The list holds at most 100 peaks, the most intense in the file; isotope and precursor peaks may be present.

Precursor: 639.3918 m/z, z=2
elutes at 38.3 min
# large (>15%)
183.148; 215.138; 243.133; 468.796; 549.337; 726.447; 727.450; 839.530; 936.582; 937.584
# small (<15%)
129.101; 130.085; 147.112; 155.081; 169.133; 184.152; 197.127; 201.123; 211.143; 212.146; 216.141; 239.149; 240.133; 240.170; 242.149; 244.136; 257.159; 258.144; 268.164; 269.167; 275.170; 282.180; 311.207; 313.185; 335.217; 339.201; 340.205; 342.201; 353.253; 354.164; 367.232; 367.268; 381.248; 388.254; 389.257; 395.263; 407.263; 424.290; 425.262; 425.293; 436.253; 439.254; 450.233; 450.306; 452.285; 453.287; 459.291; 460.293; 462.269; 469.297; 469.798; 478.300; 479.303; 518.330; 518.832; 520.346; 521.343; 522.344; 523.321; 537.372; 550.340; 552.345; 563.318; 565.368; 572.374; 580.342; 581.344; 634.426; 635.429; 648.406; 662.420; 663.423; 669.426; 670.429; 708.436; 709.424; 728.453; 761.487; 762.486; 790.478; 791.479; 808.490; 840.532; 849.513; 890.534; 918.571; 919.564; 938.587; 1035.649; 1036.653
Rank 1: LEVPIGPIAIQK
Confidence: 0.99
Formula: C60H104N14O16
Monoisotopic mass: 1276.7755 Da
Error: -5.0 ppm
Matched intensity: 86%
Cleavages seen: 10 of 11
Measured neutral mass: 1276.769 Da
Order taken from the database: L1-E2
Peaks accounted for: y1+ (147.112) | y2+ (275.170) | y3+ (388.254) | y4+ (459.291) | y5+ (572.374) | y6+ (669.426) | y6++ (335.217) | y7+ (726.447) | y8+ (839.530) | y9+ (936.582) | y9++ (468.796) | y10+ (1035.649) | y10++ (518.330) | b2+ (243.133) | b3+ (342.201) | b4+ (439.254) | b9+ (890.534) | y1-H2O+ (129.101) | y1-NH3+ (130.085) | y2-H2O+ (257.159) | y2-NH3+ (258.144) | y7-NH3+ (709.424) | a2+ (215.138) | internal GP (155.081) | internal VP-CO (169.133) | internal PI-CO (183.148) | internal VP (197.127) | internal PI (211.143) | internal IQ (242.149) | internal PIG (268.164) | internal PIA (282.180) | internal AIQ (313.185) | internal GPIA (339.201) | internal VPIG (367.232) | internal IGPI (381.248) | internal PIAI (395.263) | internal PIGPI (478.300) | internal PIAIQ (523.321) | internal PIGPIA (549.337) | internal PI-CO 13C (184.152) | internal PI 13C (212.146) | a2+ 13C (216.141) | b2+ 13C (244.136) | internal PIG 13C (269.167) | internal GPIA 13C (340.205) | y3+ 13C (389.257) | y4+ 13C (460.293) | y9++ 13C (469.297) | y9++ 13C2 (469.798) | internal PIGPI 13C (479.303) | y10++ 13C (518.832) | internal PIGPIA 13C (550.340) | y6+ 13C (670.429) | y7+ 13C (727.450) | y7+ 13C2 (728.453) | y8+ 13C (840.532) | y9+ 13C (937.584) | y9+ 13C2 (938.587) | y10+ 13C (1036.653)

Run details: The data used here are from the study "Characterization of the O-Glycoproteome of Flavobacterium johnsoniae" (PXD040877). The sample comes from Flavobacterium johnsoniae UW101. The study characterises the O-glycoproteome of the gliding Bacteroidota bacterium Flavobacterium johnsoniae, identifying glycosylation sites and the major glycan structure. Cells were fractionated into membrane (cell envelope), soluble and culture fluid fractions. Each fraction was separated by SDS-PAGE into 12 bands and analysed. Sample details: strain: UW101; material: soluble fraction; extract: SDS-PAGE gel bands, trypsin digest. Digestion: trypsin. Spectra from Orbitrap Fusion Lumos.